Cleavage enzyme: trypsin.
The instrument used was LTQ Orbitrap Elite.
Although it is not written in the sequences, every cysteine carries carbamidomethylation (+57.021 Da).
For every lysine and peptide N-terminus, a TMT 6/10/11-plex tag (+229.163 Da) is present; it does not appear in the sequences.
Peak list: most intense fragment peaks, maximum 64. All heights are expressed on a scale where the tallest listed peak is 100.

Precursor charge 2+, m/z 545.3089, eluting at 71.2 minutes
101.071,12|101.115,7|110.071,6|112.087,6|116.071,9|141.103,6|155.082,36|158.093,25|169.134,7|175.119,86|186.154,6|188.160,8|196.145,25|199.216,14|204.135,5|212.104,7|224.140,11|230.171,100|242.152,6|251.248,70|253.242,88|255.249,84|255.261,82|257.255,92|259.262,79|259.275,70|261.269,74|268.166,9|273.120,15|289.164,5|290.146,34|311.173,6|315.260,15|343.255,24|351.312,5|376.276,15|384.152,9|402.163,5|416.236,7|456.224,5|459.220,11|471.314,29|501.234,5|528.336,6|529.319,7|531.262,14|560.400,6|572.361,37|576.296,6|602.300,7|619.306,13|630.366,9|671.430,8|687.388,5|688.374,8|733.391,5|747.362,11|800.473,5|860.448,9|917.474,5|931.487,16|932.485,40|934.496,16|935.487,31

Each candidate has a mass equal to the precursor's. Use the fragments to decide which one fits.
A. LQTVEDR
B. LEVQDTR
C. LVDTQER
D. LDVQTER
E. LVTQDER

A, peptide LQTVEDR. b and y ions matched: 9 for A, 3 for B, 3 for C, 3 for D and 4 for E.

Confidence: 0.99
Peak assignments: {"230.171": "intact tag", "175.119": "y1", "572.361": "b3", "290.146": "y2", "471.314": "b2", "158.093": "y1-NH3", "343.255": "b1", "315.260": "a1", "273.120": "y2-NH3", "619.306": "y5", "101.071": "Imm-Q", "747.362": "y6", "671.430": "b4", "112.087": "Imm-R-NH3", "402.163": "y3-NH3", "800.473": "b5", "501.234": "y4-NH3"}